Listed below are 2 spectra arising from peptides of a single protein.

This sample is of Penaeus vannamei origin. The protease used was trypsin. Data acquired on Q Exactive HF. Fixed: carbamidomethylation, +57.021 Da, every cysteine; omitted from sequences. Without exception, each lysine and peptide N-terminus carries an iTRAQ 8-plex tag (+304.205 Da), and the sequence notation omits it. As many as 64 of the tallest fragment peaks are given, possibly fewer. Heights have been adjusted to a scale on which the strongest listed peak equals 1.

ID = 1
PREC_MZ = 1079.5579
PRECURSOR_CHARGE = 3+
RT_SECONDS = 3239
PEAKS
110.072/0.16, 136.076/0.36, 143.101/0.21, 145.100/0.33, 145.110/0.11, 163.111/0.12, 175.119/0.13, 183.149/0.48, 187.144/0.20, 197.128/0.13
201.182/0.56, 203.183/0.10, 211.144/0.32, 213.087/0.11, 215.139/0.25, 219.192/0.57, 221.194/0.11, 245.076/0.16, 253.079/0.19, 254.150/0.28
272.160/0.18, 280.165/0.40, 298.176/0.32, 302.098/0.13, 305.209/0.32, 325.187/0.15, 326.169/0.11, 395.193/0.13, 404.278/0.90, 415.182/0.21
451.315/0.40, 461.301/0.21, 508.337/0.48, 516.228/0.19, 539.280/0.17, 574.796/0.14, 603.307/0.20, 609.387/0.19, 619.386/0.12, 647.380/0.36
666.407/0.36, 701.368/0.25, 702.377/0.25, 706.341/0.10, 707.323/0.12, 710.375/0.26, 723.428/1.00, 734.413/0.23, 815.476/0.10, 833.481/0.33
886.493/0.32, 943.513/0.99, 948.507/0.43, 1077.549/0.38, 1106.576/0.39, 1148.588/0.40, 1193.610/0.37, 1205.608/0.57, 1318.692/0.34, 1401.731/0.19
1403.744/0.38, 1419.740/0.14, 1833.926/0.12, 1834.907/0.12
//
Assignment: VGWSVDEAGLTLGEDPLSYGYGGTGK (prob. 99%)
Peak labels:
* 451.32 = y1
* 508.34 = y2
* 609.39 = y3
* 666.41 = y4
* 723.43 = y5
* 886.49 = y6
* 943.51 = y7
* 1106.58 = y8
* 1193.61 = y9
* 1403.74 = y11
* 702.38 = y11²⁺
* 404.28 = b1
* 461.30 = b2
* 647.38 = b3
* 734.41 = b4
* 833.48 = b5
* 948.51 = b6
* 1077.55 = b7
* 1148.59 = b8
* 1205.61 = b9
* 1318.69 = b10
* 1419.74 = b11
* 1833.93 = b15
* 815.48 = b5-H2O
* 1401.73 = b11-H2O
* 619.39 = a3
* 183.15 = internal-PL-CO
* 187.14 = internal-LT-CO
* 197.13 = internal-LT-H2O
* 211.14 = internal-PL
* 213.09 = internal-DP
* 215.14 = internal-LT
* 245.08 = internal-DE
* 254.15 = internal-GLT-H2O
* 272.16 = internal-GLT
* 280.17 = internal-PLS-H2O
* 298.18 = internal-PLS
* 302.10 = internal-GED
* 326.17 = internal-DPL
* 415.18 = internal-VDEA
* 136.08 = Imm-Y
* 305.21 = intact tag

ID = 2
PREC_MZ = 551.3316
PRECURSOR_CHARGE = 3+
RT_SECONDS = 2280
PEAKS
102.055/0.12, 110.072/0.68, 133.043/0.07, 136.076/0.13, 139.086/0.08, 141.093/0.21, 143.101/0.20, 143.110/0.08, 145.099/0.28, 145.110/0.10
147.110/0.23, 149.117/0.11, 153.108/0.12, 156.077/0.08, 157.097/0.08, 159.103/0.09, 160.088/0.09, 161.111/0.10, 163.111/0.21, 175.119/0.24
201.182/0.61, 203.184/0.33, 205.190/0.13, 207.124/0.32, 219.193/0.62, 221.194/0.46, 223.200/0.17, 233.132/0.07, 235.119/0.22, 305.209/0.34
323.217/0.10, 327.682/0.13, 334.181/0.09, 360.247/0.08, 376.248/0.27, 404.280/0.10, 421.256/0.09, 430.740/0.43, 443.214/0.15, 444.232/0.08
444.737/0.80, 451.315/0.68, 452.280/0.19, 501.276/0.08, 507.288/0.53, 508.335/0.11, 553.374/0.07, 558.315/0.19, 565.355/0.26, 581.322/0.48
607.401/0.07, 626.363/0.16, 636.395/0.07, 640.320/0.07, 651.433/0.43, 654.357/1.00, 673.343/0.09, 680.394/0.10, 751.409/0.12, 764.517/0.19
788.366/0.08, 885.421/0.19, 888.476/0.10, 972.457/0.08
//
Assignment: AMFPHIVTK (prob. 99%)
Peak labels:
* 451.32 = y1
* 651.43 = y3
* 764.52 = y4
* 376.25 = b1
* 507.29 = b2
* 654.36 = b3
* 751.41 = b4
* 888.48 = b5
* 444.74 = b5²⁺
* 501.28 = b6²⁺
* 626.36 = a3
* 110.07 = Imm-H

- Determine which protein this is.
  Putative E1b-55kD-associated protein (C7M84_014819, A0A3R7SMF4).

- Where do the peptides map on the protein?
  VGWSVDEAGLTLGEDPLSYGYGGTGK (429-454), AMFPHIVTK (511-519).

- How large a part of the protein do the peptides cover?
  The protein has 978 residues and they cover 35 of them (4%).